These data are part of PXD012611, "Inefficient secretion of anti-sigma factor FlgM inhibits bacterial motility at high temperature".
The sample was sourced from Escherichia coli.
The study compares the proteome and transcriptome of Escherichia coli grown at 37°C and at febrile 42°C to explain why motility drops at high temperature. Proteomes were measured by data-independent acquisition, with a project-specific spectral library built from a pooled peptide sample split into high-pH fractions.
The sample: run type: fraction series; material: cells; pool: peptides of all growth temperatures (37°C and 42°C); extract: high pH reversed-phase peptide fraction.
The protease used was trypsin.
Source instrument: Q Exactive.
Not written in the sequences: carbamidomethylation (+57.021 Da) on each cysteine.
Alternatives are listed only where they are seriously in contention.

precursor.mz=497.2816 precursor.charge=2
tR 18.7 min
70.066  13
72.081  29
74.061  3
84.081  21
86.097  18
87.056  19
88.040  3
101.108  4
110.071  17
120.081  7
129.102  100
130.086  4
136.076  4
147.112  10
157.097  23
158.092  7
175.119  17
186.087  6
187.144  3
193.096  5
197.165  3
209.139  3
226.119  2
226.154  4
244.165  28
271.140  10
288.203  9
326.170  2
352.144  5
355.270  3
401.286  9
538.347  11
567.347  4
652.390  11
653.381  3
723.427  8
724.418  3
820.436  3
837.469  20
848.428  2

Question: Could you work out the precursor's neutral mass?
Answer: Applying (m/z − 1.00728) × 2 yields 992.549 Da.

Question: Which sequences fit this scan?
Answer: GVNANHIIR
How sure: firm

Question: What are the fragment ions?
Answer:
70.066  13 [?]
72.081  29 [Imm-V]
74.061  3 [?]
84.081  21 [?]
86.097  18 [Imm-L/I]
87.056  19 [Imm-N]
88.040  3 [?]
101.108  4 [?]
110.071  17 [Imm-H]
120.081  7 [?]
129.102  100 [a2]
130.086  4 [?]
136.076  4 [?]
147.112  10 [?]
157.097  23 [b2]
158.092  7 [y1-NH3]
175.119  17 [y1]
186.087  6 [int(NA)]
187.144  3 [?]
193.096  5 [?]
197.165  3 [?]
209.139  3 [?]
226.119  2 [?]
226.154  4 [?]
244.165  28 [?]
271.140  10 [b3]
288.203  9 [y2]
326.170  2 [?]
352.144  5 [?]
355.270  3 [?]
401.286  9 [y3]
538.347  11 [y4]
567.347  4 [?]
652.390  11 [y5]
653.381  3 [?]
723.427  8 [y6]
724.418  3 [?]
820.436  3 [y7-NH3]
837.469  20 [y7]
848.428  2 [?]

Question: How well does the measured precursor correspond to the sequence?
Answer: Calc. m/z 497.2831, error -2.9 ppm.

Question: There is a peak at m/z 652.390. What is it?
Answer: The identity of the m/z 652.390 peak is y5: the last 5 residues (NHIIR), charge 1+.

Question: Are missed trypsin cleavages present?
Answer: No missed cleavages.

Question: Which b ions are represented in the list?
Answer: b2 and b3.